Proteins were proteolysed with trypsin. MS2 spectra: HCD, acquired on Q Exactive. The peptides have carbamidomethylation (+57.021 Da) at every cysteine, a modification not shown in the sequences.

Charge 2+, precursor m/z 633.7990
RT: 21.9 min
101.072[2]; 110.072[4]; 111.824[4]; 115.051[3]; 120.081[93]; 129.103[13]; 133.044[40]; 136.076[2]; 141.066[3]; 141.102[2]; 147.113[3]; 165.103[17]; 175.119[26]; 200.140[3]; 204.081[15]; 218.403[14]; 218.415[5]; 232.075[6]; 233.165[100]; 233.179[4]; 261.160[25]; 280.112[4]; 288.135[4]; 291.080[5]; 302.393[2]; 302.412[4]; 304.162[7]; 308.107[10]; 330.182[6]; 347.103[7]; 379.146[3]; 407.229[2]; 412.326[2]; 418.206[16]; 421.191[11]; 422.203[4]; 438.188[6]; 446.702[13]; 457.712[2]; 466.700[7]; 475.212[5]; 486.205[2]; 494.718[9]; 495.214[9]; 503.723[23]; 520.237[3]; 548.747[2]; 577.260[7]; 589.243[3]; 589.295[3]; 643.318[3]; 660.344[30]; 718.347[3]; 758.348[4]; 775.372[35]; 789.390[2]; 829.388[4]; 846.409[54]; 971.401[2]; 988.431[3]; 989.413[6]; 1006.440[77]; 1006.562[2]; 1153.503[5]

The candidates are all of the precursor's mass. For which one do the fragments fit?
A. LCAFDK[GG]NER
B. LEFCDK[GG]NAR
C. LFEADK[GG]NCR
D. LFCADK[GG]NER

Answer D: LFCADK[GG]NER.

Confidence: 99%
What each peak is: [(175.12, "y1"), (304.16, "y2"), (418.21, "y3"), (660.34, "y4"), (775.37, "y5"), (846.41, "y6"), (1006.44, "y7"), (503.72, "y7^2+"), (1153.50, "y8"), (577.26, "y8^2+"), (261.16, "b2"), (421.19, "b3"), (643.32, "y4-NH3"), (758.35, "y5-NH3"), (829.39, "y6-NH3"), (988.43, "y7-H2O"), (989.41, "y7-NH3"), (494.72, "y7-H2O^2+"), (495.21, "y7-NH3^2+"), (589.24, "b5-H2O"), (233.17, "a2"), (204.08, "CA-CO internal"), (232.08, "CA internal"), (280.11, "FC-CO internal"), (308.11, "FC internal"), (347.10, "CAD internal"), (379.15, "FCA internal"), (120.08, "Imm-F"), (133.04, "Imm-C(cam)")]